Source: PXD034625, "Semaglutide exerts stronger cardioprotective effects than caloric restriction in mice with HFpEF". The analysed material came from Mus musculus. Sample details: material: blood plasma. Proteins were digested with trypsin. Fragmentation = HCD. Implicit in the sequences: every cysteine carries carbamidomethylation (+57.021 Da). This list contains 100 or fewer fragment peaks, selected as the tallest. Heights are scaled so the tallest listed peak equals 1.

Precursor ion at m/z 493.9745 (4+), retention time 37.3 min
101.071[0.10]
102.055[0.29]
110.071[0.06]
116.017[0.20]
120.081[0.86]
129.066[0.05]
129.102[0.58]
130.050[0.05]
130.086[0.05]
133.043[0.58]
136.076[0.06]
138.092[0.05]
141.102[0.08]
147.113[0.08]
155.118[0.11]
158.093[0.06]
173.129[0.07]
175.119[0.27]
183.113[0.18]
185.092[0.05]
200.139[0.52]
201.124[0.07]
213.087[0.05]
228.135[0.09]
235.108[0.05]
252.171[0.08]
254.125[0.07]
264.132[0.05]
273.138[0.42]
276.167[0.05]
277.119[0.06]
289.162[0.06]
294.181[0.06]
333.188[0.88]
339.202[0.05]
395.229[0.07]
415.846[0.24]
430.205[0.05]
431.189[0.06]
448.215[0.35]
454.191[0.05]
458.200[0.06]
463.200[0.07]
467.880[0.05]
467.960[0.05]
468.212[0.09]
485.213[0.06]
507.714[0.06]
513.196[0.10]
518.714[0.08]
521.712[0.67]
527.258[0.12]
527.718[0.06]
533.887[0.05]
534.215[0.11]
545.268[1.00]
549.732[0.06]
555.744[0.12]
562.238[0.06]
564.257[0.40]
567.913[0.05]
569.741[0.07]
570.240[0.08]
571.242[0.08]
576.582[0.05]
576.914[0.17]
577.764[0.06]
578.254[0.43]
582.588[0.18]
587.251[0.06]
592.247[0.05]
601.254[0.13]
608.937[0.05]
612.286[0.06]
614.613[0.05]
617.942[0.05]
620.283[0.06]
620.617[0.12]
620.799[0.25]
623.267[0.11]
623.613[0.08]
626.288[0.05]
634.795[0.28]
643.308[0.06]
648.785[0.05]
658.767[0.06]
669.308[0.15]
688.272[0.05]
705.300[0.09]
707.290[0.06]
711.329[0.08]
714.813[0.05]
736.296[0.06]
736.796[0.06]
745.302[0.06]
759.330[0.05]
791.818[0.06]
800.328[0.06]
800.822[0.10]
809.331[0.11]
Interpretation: NLKQEDFELLCPDGTR and a calcium ion in place of two protons (+37.947 Da), position not fixed by the fragments
Posterior probability: 90%
Fragment ions: y5 545.268; y3 333.188; immonium F 120.081; b8^2 521.712; immonium C(cam) 133.043; a2 200.139; b9^2 578.254; y5^2 273.138; y4 448.215; immonium E 102.055; b10^2 634.795; y1 175.119; y14^3 582.588; y5-18 527.258; y15^3 M+1 620.617; y10^2 623.267; y13^2 809.331; immonium Q 101.071; b8-17^2 513.196; y13-17^2 800.822; y6 705.300; b2 228.135; b9-17^2 M+1 570.240; b6-17 711.329; b9-17^2 569.741; y12-18^2 M+1 736.796; y9^2 549.732; y1-17 158.093; y4-17 431.189; y12-18^2 736.296; y13-18^2 800.328; y12^2 745.302; y15^3 620.283; int. PD 213.087; b11^2 714.813; b10-17^2 626.288; y2 276.167; b3-17 339.202; y4-18 430.205; int. PD-28 185.092; y5-18^2 264.132; y6-17 688.272